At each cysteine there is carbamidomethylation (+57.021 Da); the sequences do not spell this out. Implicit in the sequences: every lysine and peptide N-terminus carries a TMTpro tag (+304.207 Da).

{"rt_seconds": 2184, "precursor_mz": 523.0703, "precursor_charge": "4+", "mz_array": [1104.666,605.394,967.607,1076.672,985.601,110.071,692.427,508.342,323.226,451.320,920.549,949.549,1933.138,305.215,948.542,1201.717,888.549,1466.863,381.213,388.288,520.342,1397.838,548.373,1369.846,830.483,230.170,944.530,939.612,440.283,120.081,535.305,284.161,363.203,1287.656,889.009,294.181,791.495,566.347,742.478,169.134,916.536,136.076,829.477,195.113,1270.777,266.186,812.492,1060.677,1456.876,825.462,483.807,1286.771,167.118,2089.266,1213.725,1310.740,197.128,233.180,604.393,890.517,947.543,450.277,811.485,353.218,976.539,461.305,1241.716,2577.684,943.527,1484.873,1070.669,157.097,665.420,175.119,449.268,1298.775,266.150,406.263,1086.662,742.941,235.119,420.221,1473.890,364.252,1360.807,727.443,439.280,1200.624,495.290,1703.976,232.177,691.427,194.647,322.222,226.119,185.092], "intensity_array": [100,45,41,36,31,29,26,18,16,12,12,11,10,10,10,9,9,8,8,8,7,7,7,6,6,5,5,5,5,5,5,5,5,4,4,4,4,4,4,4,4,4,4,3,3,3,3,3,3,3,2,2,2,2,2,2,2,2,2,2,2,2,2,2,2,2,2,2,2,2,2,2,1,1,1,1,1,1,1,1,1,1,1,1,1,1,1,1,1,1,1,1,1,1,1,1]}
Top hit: TEKHPPVSPGK
How sure: very strong, 99%
Competing matches: none in contention
Mods: only the fixed ones | Calculated monoisotopic mass: 2088.2513 Da | Explained intensity: 69% | Cleavages seen: 10 of 10
What each peak is: 451.320 y(1) +K | 508.342 y(2) +G | 605.394 y(3) +P | 692.427 y(4) +S | 791.495 y(5) +V | 888.549 y(6) +P | 985.601 y(7) +P | 406.263 b(1) +T | 535.305 b(2) +E | 967.607 b(3) +K | 1104.666 b(4) +H | 1201.717 b(5) +P | 1298.775 b(6) +P | 1397.838 b(7) +V | 1484.873 b(8) +S | 742.941 b(8)++ | 1086.662 b(4)-H2O | 1466.863 b(8)-H2O | 939.612 a(3) | 1076.672 a(4) | 1270.777 a(6) | 1369.846 a(7) | 1456.876 a(8) | 2089.266 parent | 157.097 int. SP-CO | 167.118 int. PP-CO | 169.134 int. PV-CO | 185.092 int. SP | 195.113 int. PP | 197.128 int. PV | 235.119 int. HP | 266.150 int. PVS-H2O | 284.161 int. PVS | 294.181 int. PPV | 381.213 int. PPVS | 110.071 H immonium | 305.215 tag ion

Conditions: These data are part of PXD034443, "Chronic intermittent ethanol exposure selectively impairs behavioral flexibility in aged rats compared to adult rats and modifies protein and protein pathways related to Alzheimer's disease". The sample derives from Rattus norvegicus. Experimental condition: material: hippocampus; time: young adult (8 weeks old at start); tmt mix: ethanol gavage and water gavage rats; fraction: 9. Proteolytic enzyme: trypsin. Mass spectrometer used: Q Exactive HF.